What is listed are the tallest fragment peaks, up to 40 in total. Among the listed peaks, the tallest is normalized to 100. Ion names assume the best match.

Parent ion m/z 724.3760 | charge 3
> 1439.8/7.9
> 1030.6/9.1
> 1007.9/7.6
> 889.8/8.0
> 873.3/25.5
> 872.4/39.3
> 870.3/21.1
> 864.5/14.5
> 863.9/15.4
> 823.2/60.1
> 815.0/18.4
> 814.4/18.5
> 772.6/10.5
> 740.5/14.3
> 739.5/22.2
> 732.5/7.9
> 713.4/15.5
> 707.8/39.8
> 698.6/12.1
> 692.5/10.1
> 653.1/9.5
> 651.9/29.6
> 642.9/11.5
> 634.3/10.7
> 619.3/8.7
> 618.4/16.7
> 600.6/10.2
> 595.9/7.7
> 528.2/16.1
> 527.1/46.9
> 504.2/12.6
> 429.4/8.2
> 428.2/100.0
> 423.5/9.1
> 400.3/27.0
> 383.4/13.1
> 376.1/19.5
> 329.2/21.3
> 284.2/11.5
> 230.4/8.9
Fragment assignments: 376.1 y1 +K[TMT6plex], 504.2 y2 +Q, 618.4 y3 +N, 732.5 y4 +N, 423.5 y5 2+ +L, 707.8 y10 2+, 772.6 y11 2+ +E, 823.2 y12 2+ +T, 872.4 y13 2+ +V, 329.2 b3 +[Acetyl]-GDN, 428.2 b4 +V, 527.1 b5 +V, 870.3 b8 +TEL, 1439.8 b13, 863.9 y13-NH3 2+ or y13-H2O 2+, 429.4 b4 iso1, 528.2 b5 iso1, 619.3 y3 iso1
Peptide call: [Acetyl]-GDNVVTELNNLDLNNQK[TMT6plex], probability 0.99
Mods: acetylation on the N-terminus and a TMT 6/10/11-plex tag on K17
Molecular formula: C88[13C]4H152N25[15N]O34
Monoisotopic mass: 2170.1069 Da
Intensity explained: 59%
Bond coverage: 11 of 16
Protein match: threonine--tRNA ligase (ThrRS, Q8IGC5)
Taxon: Drosophila melanogaster
Measured neutral mass: 2170.106 Da
Stretches of unproven order: G1-N3, N9-D12

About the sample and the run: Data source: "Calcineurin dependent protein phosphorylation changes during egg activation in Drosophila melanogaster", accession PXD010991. The sample analysed here came from Drosophila melanogaster. Sample details: material: mature oocytes and activated unfertilized eggs (mixed in TMT set); extract: global proteome (high-pH reversed-phase fractions combined); mixed conditions: control and calcineurin-perturbed germline, oocyte and activated egg. The digest was prepared with trypsin. Mass spectrometer used: Orbitrap Fusion. The fragment scans are low resolution (about ±0.5 m/z).